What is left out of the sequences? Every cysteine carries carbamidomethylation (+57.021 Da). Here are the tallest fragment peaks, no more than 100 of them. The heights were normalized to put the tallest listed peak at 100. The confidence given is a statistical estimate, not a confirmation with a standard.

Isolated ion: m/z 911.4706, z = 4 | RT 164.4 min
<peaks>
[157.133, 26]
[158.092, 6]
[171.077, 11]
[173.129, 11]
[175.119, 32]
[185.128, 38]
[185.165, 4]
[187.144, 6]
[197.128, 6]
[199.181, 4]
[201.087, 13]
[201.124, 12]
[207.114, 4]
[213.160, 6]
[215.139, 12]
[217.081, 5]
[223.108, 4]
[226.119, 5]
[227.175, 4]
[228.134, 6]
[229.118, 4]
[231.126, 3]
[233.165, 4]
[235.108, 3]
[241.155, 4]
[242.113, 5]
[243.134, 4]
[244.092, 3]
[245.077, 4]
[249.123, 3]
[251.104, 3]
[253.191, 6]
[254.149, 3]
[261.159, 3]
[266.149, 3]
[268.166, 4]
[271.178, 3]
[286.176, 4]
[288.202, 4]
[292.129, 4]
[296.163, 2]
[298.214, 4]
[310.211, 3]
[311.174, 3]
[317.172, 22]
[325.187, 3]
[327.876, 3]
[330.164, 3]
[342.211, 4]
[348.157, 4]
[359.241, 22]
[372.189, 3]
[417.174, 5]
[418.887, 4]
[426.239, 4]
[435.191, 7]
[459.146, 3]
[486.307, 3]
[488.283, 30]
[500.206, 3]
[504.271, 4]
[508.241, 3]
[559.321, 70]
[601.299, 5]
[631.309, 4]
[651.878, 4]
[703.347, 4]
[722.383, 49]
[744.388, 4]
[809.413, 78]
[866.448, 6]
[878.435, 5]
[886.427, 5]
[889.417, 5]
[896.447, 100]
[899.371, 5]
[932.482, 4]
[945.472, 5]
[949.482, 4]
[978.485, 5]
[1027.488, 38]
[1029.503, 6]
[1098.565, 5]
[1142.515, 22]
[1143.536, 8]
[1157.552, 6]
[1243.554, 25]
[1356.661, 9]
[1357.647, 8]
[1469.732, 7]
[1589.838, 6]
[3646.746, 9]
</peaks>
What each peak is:
y1+ 175.119
y2+ 288.202
y3+ 359.241
y4+ 488.283
y5+ 559.321
y6+ 722.383
y7+ 809.413
y8+ 896.447
y9+ 1027.488
y10+ 1142.515
y11+ 1243.554
y12+ 1356.661
y13+ 1469.732
y26+++ 1029.503
b2+ 185.128
b3+ 298.214
y1-NH3+ 158.092
y2-NH3+ 271.178
y3-NH3+ 342.211
y8-H2O+ 878.435
a2+ 157.133
int VL-CO 185.165
int LT-CO 187.144
int LT-H2O 197.128
int IL-CO 199.181
int AE 201.087
int AY-CO 207.114
int VL 213.160
int LT 215.139
int TD 217.081
int SY-CO 223.108
int IL 227.175
int FL-CO 233.165
int AY 235.108
int SY 251.104
int FL 261.159
int ALT-H2O 268.166
int ALT 286.176
int YQ 292.129
int LTD 330.164
int AEF 348.157
Best match: LALTSAEFLAYQCEKHVLVILTDMSSYAEALR
Match confidence: secure, 99%
Modifications: only the fixed ones
Formula: C163H260N40O50S2
Theoretical neutral mass: 3641.8473 Da
Error: +1.6 ppm
Share of listed intensity explained: 72%
Backbone bonds with an ion: 16 of 31
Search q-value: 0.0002
Order not fixed by the main ion series: L1-A2, T4-A6, E7-V19

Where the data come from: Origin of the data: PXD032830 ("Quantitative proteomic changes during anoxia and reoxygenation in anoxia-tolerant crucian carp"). Sample details: organism: Carassius carassius. The peptides come from proteins digested with trypsin. MS/MS acquired on Q Exactive.